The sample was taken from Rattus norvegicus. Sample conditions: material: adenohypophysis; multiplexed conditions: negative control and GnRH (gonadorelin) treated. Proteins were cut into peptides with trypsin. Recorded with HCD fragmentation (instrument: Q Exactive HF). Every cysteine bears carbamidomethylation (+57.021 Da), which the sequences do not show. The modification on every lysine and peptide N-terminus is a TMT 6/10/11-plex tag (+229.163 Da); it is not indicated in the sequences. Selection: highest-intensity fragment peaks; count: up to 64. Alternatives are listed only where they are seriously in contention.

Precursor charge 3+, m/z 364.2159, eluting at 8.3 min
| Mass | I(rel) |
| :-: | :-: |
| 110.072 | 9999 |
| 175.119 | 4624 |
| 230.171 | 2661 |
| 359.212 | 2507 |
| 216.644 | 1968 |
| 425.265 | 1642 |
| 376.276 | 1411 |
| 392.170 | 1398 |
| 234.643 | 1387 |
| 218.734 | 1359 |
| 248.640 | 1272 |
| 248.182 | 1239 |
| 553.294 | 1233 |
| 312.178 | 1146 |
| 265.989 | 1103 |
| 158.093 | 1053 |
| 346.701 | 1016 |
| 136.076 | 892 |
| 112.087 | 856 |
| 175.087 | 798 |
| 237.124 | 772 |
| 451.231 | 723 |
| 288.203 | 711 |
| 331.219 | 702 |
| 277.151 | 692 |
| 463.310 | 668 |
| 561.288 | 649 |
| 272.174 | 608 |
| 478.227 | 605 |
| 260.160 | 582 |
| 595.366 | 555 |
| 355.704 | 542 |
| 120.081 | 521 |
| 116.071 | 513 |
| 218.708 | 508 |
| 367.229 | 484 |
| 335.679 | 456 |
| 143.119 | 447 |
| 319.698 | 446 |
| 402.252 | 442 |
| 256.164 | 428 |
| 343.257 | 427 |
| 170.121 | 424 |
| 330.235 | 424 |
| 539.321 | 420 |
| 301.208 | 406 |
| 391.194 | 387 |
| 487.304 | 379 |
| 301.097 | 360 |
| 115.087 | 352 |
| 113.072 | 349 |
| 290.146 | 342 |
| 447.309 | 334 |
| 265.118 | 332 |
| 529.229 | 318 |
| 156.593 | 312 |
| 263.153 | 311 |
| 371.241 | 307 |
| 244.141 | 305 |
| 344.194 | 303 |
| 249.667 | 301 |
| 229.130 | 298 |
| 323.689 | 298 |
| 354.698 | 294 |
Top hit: EHGIIHR (very strong, 99%)
Mods: only the fixed ones; Monoisotopic mass: 1089.6246 Da; Error: +1.1 ppm; Share of listed intensity explained: 49%; Protein: Inactive tyrosine-protein kinase PRAG1 (Prag1, D3ZMK9); Species: Rattus norvegicus; Neutral mass: 1089.626 Da; Stretches of unproven order: none
Labelled peaks: {"175.119": "y1", "312.178": "y2", "156.593": "y2++", "425.265": "y3", "595.366": "y5", "359.212": "b1", "248.640": "b2++", "553.294": "b3", "277.151": "b3++", "158.093": "y1-NH3", "331.219": "a1", "110.072": "imm(H)", "112.087": "imm(R-NH3)", "230.171": "tag ion"}